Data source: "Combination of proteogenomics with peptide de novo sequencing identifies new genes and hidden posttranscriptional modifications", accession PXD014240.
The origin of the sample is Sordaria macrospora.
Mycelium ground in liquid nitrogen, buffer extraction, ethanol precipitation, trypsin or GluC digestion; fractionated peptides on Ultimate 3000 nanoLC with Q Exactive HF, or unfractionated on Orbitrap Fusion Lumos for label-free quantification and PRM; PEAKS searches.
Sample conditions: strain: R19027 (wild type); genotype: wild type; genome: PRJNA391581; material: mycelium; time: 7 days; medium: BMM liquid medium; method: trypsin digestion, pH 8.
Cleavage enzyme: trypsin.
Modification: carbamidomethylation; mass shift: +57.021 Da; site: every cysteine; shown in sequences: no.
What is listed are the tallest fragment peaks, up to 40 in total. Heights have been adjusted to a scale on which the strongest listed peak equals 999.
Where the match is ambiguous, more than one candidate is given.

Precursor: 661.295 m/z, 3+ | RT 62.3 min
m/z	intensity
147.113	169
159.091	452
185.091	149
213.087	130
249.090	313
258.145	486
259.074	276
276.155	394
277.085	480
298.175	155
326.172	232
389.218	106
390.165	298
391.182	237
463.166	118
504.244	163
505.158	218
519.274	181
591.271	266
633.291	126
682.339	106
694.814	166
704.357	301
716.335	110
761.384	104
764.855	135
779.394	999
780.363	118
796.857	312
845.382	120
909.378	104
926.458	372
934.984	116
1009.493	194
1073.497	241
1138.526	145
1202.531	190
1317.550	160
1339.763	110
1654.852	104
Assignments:
y1 147.11
immonium W 159.09
b2-CH4SO 213.09
a2 249.09
y2-H2O 258.15
b2-H2O 259.07
y2 276.16
b2 277.09
b3-CH4SO 326.17
internal-PYK 389.22
b3 390.17
y3 391.18
internal-WEM[Oxidation] 463.17
internal-PYKD 504.24
y4 519.27
internal-PYKDE 633.29
y5 682.34
y10++ 694.81
b6-CH4SO 716.34
y6-H2O 761.38
y12-CH4SO++ 764.86
y6 779.39
y12++ 796.86
b7-CH4SO 845.38
b7 909.38
y7 926.46
y8-CH4SO 1009.49
y8 1073.50
y9 1202.53
Interpretation: M[Oxidation]EIGFWEM[Oxidation]FPYKDEK [99%]
Explained intensity: 80%
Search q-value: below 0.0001
Taxon: Sordaria macrospora
Observed mass: 1980.863 Da
Residues whose order the peaks leave open: M1-E2, G4-F5